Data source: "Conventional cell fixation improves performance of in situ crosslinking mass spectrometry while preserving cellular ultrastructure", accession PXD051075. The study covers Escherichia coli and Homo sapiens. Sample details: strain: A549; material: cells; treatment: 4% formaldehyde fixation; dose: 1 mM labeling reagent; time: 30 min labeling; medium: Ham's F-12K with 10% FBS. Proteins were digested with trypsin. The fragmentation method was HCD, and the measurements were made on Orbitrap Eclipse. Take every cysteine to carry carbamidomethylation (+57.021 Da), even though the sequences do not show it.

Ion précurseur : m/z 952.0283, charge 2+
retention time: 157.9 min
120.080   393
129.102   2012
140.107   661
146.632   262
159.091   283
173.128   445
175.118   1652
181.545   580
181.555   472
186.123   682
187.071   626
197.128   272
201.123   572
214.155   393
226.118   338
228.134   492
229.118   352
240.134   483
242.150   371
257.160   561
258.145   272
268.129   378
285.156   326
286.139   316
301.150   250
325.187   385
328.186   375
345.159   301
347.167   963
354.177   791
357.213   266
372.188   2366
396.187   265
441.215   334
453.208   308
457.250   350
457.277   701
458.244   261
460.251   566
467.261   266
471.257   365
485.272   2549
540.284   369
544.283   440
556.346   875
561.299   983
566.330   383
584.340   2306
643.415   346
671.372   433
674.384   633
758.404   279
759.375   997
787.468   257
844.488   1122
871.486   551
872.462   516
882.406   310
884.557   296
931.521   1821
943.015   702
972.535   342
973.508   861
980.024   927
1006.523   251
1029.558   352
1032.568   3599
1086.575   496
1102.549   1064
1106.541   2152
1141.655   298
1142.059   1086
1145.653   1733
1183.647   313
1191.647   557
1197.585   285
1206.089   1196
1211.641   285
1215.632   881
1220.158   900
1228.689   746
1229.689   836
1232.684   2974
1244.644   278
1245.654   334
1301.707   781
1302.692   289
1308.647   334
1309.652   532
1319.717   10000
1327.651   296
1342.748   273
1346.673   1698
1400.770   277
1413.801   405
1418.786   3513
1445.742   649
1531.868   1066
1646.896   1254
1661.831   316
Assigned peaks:
m/z 173.128: internal SL-28
m/z 175.118: y1
m/z 186.123: internal GK
m/z 201.123: internal SL
m/z 229.118: internal DL
m/z 240.134: b3-17
m/z 257.160: b3
m/z 258.145: internal SGL
m/z 286.139: internal IGD
m/z 301.150: internal GKD
m/z 328.186: internal DLV
m/z 347.167: y3
m/z 354.177: b4-18
m/z 357.213: internal KDL
m/z 372.188: b4
m/z 457.277: a5
m/z 460.251: y4
m/z 467.261: b5-18
m/z 485.272: b5
m/z 556.346: a6
m/z 561.299: y5
m/z 566.330: b6-18
m/z 584.340: b6
m/z 671.372: b7
m/z 674.384: y6
m/z 758.404: b8
m/z 787.468: y7
m/z 844.488: y8
m/z 871.486: b9
m/z 931.521: y9
m/z 943.015: parent-18^2
m/z 972.535: b10
m/z 1032.568: y10
m/z 1145.653: y11
m/z 1232.684: y12
m/z 1301.707: y13-18
m/z 1302.692: y13-17
m/z 1319.717: y13
m/z 1342.748: b14
m/z 1400.770: y14-18
m/z 1418.786: y14
m/z 1531.868: y15
m/z 1646.896: y16
Peptide matches:
* AGKDLVSSLTSGLLTIGDR 99%
Mods: none
Chemical formula: C81H143N23O29
Matched intensity: 61%
Bond coverage: 15 of 18
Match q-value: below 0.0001
Species: Homo sapiens
Neutral mass: 1902.042 Da
Order not shown by the fragments: A1-K3, G17-D18